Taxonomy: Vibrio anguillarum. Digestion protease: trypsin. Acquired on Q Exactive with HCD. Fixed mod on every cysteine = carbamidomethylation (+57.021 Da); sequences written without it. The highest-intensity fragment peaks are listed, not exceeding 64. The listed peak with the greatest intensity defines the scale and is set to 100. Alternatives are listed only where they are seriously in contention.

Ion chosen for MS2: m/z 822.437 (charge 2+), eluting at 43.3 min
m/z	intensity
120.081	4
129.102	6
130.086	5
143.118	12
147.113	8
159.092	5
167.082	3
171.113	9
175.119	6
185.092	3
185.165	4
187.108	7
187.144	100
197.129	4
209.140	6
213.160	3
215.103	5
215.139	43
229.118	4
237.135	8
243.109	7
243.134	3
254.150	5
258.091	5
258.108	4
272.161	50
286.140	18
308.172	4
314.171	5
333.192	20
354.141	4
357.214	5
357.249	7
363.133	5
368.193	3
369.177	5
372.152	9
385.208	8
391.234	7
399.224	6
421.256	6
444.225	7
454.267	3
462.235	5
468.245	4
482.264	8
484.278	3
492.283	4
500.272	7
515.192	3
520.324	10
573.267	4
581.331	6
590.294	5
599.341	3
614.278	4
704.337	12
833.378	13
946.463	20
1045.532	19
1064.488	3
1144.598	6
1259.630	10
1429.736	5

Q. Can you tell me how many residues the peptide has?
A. 14 residues.

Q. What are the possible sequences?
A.
  TLGLDVVLENQEWK - firm

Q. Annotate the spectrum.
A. 187.144 -> a2, 272.161 -> b3, 215.139 -> b2, 946.463 -> y7, 333.192 -> y2, 1045.532 -> y8, 286.140 -> internal GLD, 833.378 -> y6, 704.337 -> y5, 143.118 -> internal LG-CO, 1259.630 -> y10, 171.113 -> internal LG, 372.152 -> internal ENQ, 385.208 -> internal GLDV, 147.113 -> y1, 482.264 -> b5-H2O, 444.225 -> y3-H2O, 500.272 -> b5, 243.109 -> internal NQ, 187.108 -> internal DV-CO, 399.224 -> internal LGLD, 581.331 -> b6-H2O, 129.102 -> y1-H2O, 1144.598 -> y9, 254.150 -> b3-H2O, 130.086 -> y1-NH3, 590.294 -> y4, 314.171 -> internal DVV, 215.103 -> internal DV, 1429.736 -> y12, 462.235 -> y3, 159.092 -> imm(W), 573.267 -> y4-NH3, 354.141 -> internal ENQ-H2O, 258.108 -> internal QE, 185.165 -> internal VL-CO, 229.118 -> internal LD, 197.129 -> b2-H2O, 213.160 -> internal VL, 599.341 -> b6, 243.134 -> internal LE

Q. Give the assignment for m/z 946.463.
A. The m/z 946.463 peak is y7, meaning the last 7 residues (LENQEWK), charge 1+.